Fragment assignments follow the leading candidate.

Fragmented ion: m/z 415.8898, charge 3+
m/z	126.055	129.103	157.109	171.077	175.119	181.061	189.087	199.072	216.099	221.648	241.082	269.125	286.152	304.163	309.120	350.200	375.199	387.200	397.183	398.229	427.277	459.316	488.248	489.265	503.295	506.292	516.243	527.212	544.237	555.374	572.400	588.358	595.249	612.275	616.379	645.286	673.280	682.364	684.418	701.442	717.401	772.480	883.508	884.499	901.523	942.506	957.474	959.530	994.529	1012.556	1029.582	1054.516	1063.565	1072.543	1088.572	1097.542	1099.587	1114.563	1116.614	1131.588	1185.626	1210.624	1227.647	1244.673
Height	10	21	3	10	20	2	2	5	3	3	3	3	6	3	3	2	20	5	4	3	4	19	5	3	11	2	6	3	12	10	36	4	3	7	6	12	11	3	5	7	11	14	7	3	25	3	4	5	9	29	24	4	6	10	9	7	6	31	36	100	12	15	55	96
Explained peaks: 157.11 y1-H2O; 175.12 y1; 189.09 a2; 199.07 b2-H2O; 286.15 y2-H2O; 304.16 y2; 375.20 y3; 503.30 y4; 506.29 y8-H2O 2+; 612.28 b5-H2O; 616.38 y5; 772.48 y6; 883.51 y7-H2O; 884.50 y7-NH3; 901.52 y7; 942.51 b8; 1012.56 y8-NH3; 1029.58 y8; 1054.52 b9-NH3; 1099.59 y9-NH3; 1116.61 y9
First choice: ESQERIKAER, highly likely; alternatively DTQERIKAER, less likely
The fragments do not clearly separate these candidates.
Modifications: none
Chemical formula: C50H88N18O19
Monoisotopic mass: 1244.6473 Da
Precursor mass error: +0.2 ppm
Bond coverage: 9 of 9
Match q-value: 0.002
Taxon: Homo sapiens
Neutral mass: 1244.648 Da

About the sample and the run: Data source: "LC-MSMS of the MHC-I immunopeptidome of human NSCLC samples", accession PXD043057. The sample was obtained from Homo sapiens. Sample details: material: lung tumor tissue; clinical group: non-small cell lung carcinoma; extract: MHC class I immunoprecipitation (W6/32), eluted peptides. The peptides under study were measured in the absence of a protease digestion step. Data acquired on orbitrap.